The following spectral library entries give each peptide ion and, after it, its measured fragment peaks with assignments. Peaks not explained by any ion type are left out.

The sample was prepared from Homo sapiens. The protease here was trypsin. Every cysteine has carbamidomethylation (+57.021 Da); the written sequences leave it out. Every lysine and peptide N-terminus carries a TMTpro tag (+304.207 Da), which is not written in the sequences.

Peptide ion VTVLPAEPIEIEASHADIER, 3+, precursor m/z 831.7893
- 1479.74 10 [y13]
- 1382.69 3 [y12]
- 1269.61 14 [y11]
- 1251.60 5 [y11-H2O]
- 1140.56 12 [y10]
- 1027.48 21 [y9]
- 1014.61 16 [b7]
- 1009.47 3 [y9-H2O]
- 898.44 21 [y8]
- 885.57 6 [b6]
- 827.40 15 [y7]
- 740.37 4 [y6]
- 717.48 100 [b4]
- 689.49 5 [a4]
- 637.32 2 [internal PAEPIE]
- 635.31 2 [y11++]
- 604.40 78 [b3]
- 603.31 10 [y5]
- 586.39 16 [b3-H2O]
- 576.40 9 [a3]
- 532.27 6 [y4]
- 505.33 33 [b2]
- 487.32 8 [b2-H2O]
- 453.27 5 [internal PIEI]
- 417.25 27 [y3]
- 404.28 32 [b1]
- 395.19 4 [internal PAEP]
- 376.29 9 [a1]
- 340.19 23 [internal EPI]
- 305.21 6 [cleaved tag]
- 304.16 3 [y2]
- 298.14 33 [internal PAE]
- 282.18 2 [internal LPA]
- 243.13 7 [internal IE]
- 225.10 4 [internal SH]
- 215.14 6 [internal IE-CO]
- 211.14 22 [internal LP]
- 183.15 35 [internal LP-CO]
- 175.12 19 [y1]
- 169.10 28 [internal PA]
- 141.10 14 [internal PA-CO]
- 110.07 10 [imm H]
- 102.06 6 [imm E]
ID confidence: 99%